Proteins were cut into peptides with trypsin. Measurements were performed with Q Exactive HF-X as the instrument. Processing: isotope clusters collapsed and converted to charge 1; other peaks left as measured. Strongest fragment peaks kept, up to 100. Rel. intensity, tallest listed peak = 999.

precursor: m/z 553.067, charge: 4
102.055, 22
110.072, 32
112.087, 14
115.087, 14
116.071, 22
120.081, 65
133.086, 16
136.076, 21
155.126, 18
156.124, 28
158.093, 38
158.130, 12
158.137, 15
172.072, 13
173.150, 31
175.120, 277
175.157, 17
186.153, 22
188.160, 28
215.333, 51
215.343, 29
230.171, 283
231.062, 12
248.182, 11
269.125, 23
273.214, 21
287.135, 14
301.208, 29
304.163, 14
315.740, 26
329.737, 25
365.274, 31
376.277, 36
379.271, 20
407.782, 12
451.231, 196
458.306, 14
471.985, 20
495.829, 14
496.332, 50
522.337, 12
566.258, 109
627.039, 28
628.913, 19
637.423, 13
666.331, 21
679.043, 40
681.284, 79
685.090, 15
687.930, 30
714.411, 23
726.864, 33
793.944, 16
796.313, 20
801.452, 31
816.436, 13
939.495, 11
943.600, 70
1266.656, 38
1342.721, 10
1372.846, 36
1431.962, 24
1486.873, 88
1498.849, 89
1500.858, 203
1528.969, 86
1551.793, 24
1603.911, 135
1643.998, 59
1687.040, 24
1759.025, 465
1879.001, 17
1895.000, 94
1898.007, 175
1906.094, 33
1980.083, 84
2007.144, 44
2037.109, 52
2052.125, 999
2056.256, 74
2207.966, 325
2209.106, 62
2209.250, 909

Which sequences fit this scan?
[TMT6plex]-AK[TMT6plex]VGELK[TMT6plex]DDDFER
Probability: 99%

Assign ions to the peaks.
175.120 → y(1)
304.163 → y(2)
451.231 → y(3)
566.258 → y(4)
681.284 → y(5)
796.313 → y(6)
1266.656 → y(8)
726.864 → y(10)^2
1551.793 → y(11)
301.208 → b(1)
329.737 → b(2)^2
379.271 → b(3)^2
407.782 → b(4)^2
943.600 → b(5)
471.985 → b(7)^3
1528.969 → b(8)
1643.998 → b(9)
1759.025 → b(10)
1906.094 → b(11)
679.043 → b(12)^3
158.093 → y(1)-NH3
287.135 → y(2)-NH3
273.214 → a(1)
2209.250 → p
102.055 → immonium E
112.087 → immonium R-NH3
120.081 → immonium F
230.171 → tag ion

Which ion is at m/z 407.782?
The peak at m/z 407.782 belongs to b(4)^2, i.e. the first 4 residues (AKVG), charge 2+.